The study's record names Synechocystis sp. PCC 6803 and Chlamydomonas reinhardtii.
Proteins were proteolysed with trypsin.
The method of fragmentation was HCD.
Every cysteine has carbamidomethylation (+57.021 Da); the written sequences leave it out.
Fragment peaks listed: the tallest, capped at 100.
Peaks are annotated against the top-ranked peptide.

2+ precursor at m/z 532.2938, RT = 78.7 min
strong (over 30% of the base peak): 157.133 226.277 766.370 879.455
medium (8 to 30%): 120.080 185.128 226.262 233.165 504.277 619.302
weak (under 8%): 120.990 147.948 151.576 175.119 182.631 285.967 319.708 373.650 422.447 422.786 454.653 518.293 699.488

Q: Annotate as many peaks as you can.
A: y1+ at 175.119 | y4+ at 504.277 | y5+ at 619.302 | y6+ at 766.370 | y7+ at 879.455 | b2+ at 185.128 | a2+ at 157.133 | immonium F at 120.080

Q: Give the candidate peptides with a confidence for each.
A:
#1 ALLFDSEIR	confident, 99%

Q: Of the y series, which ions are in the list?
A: y1, y4, y5, y6 and y7.

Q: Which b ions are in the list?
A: b2.

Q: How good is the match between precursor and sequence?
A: Error +2.0 ppm vs. calculated m/z 532.2928.

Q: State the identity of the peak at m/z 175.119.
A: m/z 175.119 is labelled y1+, which refers to the last residue (R), charge 1+.